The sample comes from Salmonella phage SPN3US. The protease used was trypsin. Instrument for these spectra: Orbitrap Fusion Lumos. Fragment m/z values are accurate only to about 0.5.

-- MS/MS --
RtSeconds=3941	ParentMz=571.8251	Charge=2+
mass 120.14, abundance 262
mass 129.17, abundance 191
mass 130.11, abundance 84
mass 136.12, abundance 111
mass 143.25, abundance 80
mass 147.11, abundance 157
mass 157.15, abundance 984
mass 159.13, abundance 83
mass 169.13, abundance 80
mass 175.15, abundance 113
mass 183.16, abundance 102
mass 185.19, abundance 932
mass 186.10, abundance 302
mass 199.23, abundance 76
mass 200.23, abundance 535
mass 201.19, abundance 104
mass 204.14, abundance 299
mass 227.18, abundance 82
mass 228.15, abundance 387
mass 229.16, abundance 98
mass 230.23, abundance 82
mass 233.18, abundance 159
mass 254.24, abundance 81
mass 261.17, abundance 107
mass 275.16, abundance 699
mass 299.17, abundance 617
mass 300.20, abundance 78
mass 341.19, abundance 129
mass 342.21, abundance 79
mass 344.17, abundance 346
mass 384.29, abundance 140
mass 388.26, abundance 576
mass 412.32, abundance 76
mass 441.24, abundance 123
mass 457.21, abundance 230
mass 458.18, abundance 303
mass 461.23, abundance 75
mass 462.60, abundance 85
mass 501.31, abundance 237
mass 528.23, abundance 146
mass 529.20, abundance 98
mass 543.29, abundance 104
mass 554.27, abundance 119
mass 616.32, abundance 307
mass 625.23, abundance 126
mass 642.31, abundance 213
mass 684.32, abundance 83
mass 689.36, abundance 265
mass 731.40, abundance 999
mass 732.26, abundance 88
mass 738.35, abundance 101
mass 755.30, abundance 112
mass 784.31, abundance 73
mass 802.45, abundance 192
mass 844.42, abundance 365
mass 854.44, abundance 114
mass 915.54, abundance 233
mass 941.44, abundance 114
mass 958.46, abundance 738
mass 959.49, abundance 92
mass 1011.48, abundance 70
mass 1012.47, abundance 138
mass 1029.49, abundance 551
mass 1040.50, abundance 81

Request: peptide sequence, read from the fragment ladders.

The precursor has m/z 571.8251 and charge 2+, which gives a neutral mass of 1141.636 Da.

y series, reading in from the C-terminus, initial value water plus a proton (19.018):
y1 147.11: +128.09 = K/Q
y2 204.14: +57.03 = G
y3 275.16: +71.02 = A
y4 388.26: +113.10 = L/I
y5 501.31: +113.05 = L/I
y6 616.32: +115.01 = D
y7 731.40: +115.08 = D
y8 844.42: +113.02 = L/I
y9 958.46: +114.04 = N
y10 1029.49: +71.03 = A
From: last y ion; to: whole peptide (MH+); difference: 113.15 = L/I

b-ion ladder, read starting at the N-terminus, from a single proton (1.007):
b2 185.19: +184.18 = a gap that could be A + L/I, or P + S
b3 299.17: +113.98 = N
b4 412.32: +113.15 = L/I
b6 642.31: +229.99 = a gap that could be D + D, or E + T, or M + V
b7 755.30: +112.99 = L/I

matched_peptide = IANIDDIIAGK; calculated_mass = 1141.634 Da. Telling L from I or K from Q takes more than these masses.

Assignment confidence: firm, 99%
Fragment matches:
y1+: 147.11
y2+: 204.14
y3+: 275.16
y4+: 388.26
y5+: 501.31
y6+: 616.32
y7+: 731.40
y8+: 844.42
y9+: 958.46
y10+: 1029.49
b2+: 185.19
b3+: 299.17
b4+: 412.32
b6+: 642.31
b7+: 755.30
y9-NH3+: 941.44
y10-H2O+: 1011.48
b6-NH3+: 625.23
b7-NH3+: 738.35
a2+: 157.15
a4+: 384.29
y7+ isotope: 732.26
y9+ isotope: 959.49